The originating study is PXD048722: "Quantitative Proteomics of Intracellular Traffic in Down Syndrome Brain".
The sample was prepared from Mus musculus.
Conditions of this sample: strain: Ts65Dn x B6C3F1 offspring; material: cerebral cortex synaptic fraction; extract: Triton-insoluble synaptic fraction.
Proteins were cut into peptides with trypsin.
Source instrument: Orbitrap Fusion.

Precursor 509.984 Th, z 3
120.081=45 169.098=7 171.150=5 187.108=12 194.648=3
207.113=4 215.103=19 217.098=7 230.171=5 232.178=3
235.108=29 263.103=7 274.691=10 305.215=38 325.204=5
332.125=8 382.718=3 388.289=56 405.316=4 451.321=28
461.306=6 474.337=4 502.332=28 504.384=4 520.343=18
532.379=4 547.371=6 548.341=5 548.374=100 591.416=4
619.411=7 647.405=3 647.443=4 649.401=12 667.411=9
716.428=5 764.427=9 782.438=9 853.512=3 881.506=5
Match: VDFSK[+304.2071]VPK[+304.2071] (95%)
Mods: a TMTpro tag on K5 and a TMTpro tag on K8
Explained intensity: 74%
Peak assignments:
451.321 y1
548.374 y2
274.691 y2 2+
647.443 y3
215.103 b2
881.506 b5
187.108 a2
853.512 a5
207.113 internal FS-CO
217.098 internal FS-H2O
235.108 internal FS
263.103 internal DF
502.332 internal SK[+304.2071]-H2O
504.384 internal K[+304.2071]V-CO
520.343 internal SK[+304.2071]
532.379 internal K[+304.2071]V
619.411 internal SK[+304.2071]V
649.401 internal FSK[+304.2071]-H2O
667.411 internal FSK[+304.2071]
782.438 internal DFSK[+304.2071]
120.081 immonium F
305.215 intact tag